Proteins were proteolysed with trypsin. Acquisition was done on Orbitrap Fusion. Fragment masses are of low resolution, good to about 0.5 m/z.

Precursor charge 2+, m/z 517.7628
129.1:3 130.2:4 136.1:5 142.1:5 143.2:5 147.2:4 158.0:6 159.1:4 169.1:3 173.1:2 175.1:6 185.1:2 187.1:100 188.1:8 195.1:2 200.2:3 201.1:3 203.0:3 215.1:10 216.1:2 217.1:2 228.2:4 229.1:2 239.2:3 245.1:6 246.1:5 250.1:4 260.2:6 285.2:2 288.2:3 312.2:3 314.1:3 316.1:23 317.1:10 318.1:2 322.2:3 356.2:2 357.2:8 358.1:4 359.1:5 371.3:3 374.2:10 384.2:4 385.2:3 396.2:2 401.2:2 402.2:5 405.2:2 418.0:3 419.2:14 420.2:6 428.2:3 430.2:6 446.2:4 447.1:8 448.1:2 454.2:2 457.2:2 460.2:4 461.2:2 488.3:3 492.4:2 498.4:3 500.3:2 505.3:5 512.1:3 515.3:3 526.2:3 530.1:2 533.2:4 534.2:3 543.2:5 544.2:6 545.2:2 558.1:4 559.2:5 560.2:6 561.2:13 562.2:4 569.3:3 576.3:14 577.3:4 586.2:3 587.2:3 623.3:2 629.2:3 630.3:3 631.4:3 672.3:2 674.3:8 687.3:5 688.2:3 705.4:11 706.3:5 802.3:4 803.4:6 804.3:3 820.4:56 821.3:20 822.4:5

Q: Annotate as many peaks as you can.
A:
- 187.1: a2
- 820.4: y7
- 821.3: y7 isotope
- 576.3: y5
- 705.4: y6
- 215.1: b2
- 374.2: y3
- 357.2: y3-NH3
- 260.2: y2
- 687.3: y6-H2O
- 505.3: y4
- 706.3: y6 isotope
- 147.2: y1
- 577.3: y5 isotope
- 802.3: y7-H2O
- 312.2: b3-H2O
- 488.3: y4-NH3
- 356.2: y3-H2O

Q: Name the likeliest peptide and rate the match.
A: TIDEAMNIK
Posterior probability: 99%